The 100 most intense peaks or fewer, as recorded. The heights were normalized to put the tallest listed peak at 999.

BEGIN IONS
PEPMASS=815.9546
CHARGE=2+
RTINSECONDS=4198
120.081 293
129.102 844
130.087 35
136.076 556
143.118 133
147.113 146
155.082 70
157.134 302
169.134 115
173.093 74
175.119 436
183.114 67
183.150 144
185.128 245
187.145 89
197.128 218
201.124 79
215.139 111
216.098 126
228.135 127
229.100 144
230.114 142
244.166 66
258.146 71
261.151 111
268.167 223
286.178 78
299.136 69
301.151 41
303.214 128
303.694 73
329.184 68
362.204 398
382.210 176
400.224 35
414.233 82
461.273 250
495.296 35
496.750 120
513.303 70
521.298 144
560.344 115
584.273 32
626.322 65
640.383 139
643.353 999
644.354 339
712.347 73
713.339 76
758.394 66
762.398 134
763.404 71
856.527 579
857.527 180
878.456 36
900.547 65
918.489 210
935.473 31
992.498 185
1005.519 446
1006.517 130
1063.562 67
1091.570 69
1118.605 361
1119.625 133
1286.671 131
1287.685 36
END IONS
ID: AITAGVLSGVSDVVSQK (99%)
Mods: none
Monoisotopic mass: 1629.8938 Da
Share of listed intensity explained: 40%
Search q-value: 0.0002
Precursor neutral mass: 1629.895 Da
Peak annotations: 129.102: y1-H2O, 130.087: y1-NH3, 147.113: y1, 157.134: a2, 185.128: b2, 228.135: AGV internal, 230.114: TAG internal, 258.146: y2-NH3, 268.167: b3-H2O, 286.178: b3, 329.184: TAGV internal, 362.204: y3, 414.233: b5, 461.273: y4, 495.296: b6-H2O, 513.303: b6, 560.344: y5, 762.398: y7, 763.404: y7 M+1, 918.489: y9, 1005.519: y10, 1006.517: y10 M+1, 1118.605: y11

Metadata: organism=Arabidopsis thaliana. Conditions of this sample: strain: Col-0; material: roots; treatment: naphthyl acetic acid; dose: 5 µM; time: 3 days after treatment (17 days growth); medium: 0.3x Murashige and Skoog, 1% sucrose, liquid; extract: anti-GFP co-immunoprecipitation of crosslinked microsomes. The protein sample was treated with trypsin for digestion. The instrument in this experiment was Q Exactive.